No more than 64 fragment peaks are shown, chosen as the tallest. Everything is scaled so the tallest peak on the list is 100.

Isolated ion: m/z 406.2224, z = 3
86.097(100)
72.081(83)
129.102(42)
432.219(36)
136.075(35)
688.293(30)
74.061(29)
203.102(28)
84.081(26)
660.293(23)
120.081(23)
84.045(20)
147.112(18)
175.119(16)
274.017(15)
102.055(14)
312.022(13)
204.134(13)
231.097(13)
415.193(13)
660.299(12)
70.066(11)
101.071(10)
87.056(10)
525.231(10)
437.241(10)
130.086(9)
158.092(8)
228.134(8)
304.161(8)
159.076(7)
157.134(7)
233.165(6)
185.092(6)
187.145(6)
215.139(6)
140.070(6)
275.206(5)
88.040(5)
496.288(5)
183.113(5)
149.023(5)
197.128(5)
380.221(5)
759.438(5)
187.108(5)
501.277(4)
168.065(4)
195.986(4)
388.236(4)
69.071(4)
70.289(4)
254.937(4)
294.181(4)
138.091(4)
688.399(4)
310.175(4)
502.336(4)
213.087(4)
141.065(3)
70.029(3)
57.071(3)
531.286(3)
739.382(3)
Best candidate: TEINAE(+57.02)NLKK - probable, 90%
Modified residues: carbamidomethylation on E6
Molecular formula: C51H89N15O19
Precursor mass error: -0.4 ppm
Backbone bonds with an ion: 7 of 9
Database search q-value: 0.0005
Protein: T9SS C-terminal target domain-containing protein (SAMN05444388_104392, A0A1M5N246)
Precursor neutral mass: 1215.645 Da
Order taken from the database: T1-E2, N7-L8
Labelled peaks:
86.097(100) imm(L/I)
72.081(83) unassigned
129.102(42) y1-H2O
432.219(36) unassigned
136.075(35) unassigned
688.293(30) unassigned
74.061(29) y1^2+
203.102(28) a2
84.081(26) imm(K-NH3)
660.293(23) unassigned
120.081(23) unassigned
84.045(20) imm(E-H2O)
147.112(18) y1
175.119(16) unassigned
274.017(15) unassigned
102.055(14) imm(E)
312.022(13) unassigned
204.134(13) unassigned
231.097(13) b2
415.193(13) unassigned
660.299(12) unassigned
70.066(11) unassigned
101.071(10) unassigned
87.056(10) imm(N)
525.231(10) unassigned
437.241(10) y7^2+
130.086(9) y1-NH3
158.092(8) unassigned
228.134(8) unassigned
304.161(8) unassigned
159.076(7) unassigned
157.134(7) unassigned
233.165(6) unassigned
185.092(6) unassigned
187.145(6) unassigned
215.139(6) unassigned
140.070(6) unassigned
275.206(5) y2
88.040(5) unassigned
496.288(5) unassigned
183.113(5) unassigned
149.023(5) unassigned
197.128(5) unassigned
380.221(5) y6^2+
759.438(5) y6
187.108(5) unassigned
501.277(4) unassigned
168.065(4) unassigned
195.986(4) unassigned
388.236(4) unassigned
69.071(4) unassigned
70.289(4) unassigned
254.937(4) unassigned
294.181(4) unassigned
138.091(4) unassigned
688.399(4) y5
310.175(4) unassigned
502.336(4) y4
213.087(4) b2-H2O
141.065(3) unassigned
70.029(3) unassigned
57.071(3) unassigned
531.286(3) unassigned
739.382(3) unassigned

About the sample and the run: The sample derives from Flavobacterium johnsoniae. Cells cross-linked with DSSO, lysed in DDM, anti-GFP agarose pull-down, short SDS-PAGE stacking, in-gel trypsin digest; nanoLC C18 50 cm, Q Exactive Plus, data-dependent top-10 HCD, label-free quantification. Recorded for this sample: strain: CJ1827 (streptomycin-resistant derivative of ATCC 17061); material: cell lysate; medium: Casitone Yeast Extract (CYE); extract: anti-GFP co-immunoprecipitation after DSSO cross-linking. Proteolytic enzyme: trypsin. Analysis was carried out on Q Exactive Plus. Peaks come from MaxQuant's processed lists, in which most multiply charged fragments are given as 1+.